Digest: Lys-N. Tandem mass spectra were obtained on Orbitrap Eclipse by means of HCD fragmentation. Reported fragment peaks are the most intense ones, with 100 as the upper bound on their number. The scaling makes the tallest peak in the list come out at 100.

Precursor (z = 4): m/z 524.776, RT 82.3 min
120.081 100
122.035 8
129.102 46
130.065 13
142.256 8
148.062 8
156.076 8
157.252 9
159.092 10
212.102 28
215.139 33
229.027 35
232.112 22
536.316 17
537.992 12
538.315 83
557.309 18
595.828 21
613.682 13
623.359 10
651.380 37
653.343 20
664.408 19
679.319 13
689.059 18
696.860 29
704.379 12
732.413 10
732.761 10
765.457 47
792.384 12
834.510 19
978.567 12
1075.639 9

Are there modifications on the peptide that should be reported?
No modification to report.

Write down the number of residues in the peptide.
17 residues in total.

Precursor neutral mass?
From (m/z − 1.00728) × 4 we get 2095.075 Da.

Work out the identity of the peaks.
536.316 [y4], 664.408 [y5 +K], 765.457 [y6 +T], 978.567 [y8 +NV], 1075.639 [y9 +P], 538.315 [y9(2+)], 595.828 [y10(2+) +D], 653.343 [y11(2+) +D], 696.860 [y12(2+) +S], 557.309 [b4], 704.379 [b5 +F], 212.102 [internal-PN], 215.139 [internal-TL], 120.081 [immonium F], 159.092 [immonium W]

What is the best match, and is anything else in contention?
KELWFSDDPNVTKTLRF (firm)

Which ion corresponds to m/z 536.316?
That peak, m/z 536.316, is y4: the last 4 residues (TLRF), charge 1+.